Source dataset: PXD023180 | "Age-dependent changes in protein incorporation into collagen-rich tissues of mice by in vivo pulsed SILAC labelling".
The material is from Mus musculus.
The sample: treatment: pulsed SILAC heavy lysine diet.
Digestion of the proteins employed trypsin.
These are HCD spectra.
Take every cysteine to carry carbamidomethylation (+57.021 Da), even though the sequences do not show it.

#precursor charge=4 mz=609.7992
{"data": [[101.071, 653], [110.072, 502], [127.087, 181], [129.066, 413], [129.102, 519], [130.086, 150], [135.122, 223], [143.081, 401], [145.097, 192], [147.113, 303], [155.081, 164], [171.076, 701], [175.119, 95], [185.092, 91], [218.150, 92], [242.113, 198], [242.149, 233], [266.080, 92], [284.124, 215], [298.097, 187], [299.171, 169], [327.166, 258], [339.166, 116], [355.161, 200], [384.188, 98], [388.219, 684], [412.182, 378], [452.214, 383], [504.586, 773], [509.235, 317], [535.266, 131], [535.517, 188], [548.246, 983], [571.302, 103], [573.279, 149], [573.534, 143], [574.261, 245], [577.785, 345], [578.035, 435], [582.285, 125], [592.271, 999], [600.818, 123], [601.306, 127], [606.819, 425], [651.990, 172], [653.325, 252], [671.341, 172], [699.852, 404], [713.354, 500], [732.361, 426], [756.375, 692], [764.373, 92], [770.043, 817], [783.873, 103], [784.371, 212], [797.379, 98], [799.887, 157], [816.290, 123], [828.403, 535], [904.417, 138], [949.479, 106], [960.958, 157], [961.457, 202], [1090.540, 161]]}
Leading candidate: GAP[+15.9949]GP[+15.9949]AGP[+15.9949]KGSP[+15.9949]GEAGRP[+15.9949]GEAGLP[+15.9949]GAK
Estimated confidence: medium
Assigned peaks: 770.043: y25^3+ | 504.586: y16^3+ | 171.076: P[+15.9949]G internal | 756.375: y16^2+ | 388.219: y4 | 101.071: a2 | 828.403: y18^2+ | 129.102: y1-H2O | 713.354: y23^3+ | 578.035: y25^4+ isotope | 732.361: y24^3+ | 606.819: y13^2+ | 129.066: b2 | 699.852: y15^2+ | 143.081: P[+15.9949]G-CO internal | 412.182: b5 | 577.785: y25^4+ | 147.113: y1 | 242.149: P[+15.9949]K internal | 284.124: P[+15.9949]GP[+15.9949] internal | 355.161: AP[+15.9949]GP[+15.9949] internal | 242.113: b3 | 651.990: y21^3+ | 671.341: y14^2+ | 299.171: GP[+15.9949]K internal | 799.887: y17^2+ | 130.086: y1-NH3 | 904.417: b20^2+ | 571.302: y12^2+ | 384.188: a5 | 218.150: y2 | 185.092: AP[+15.9949] internal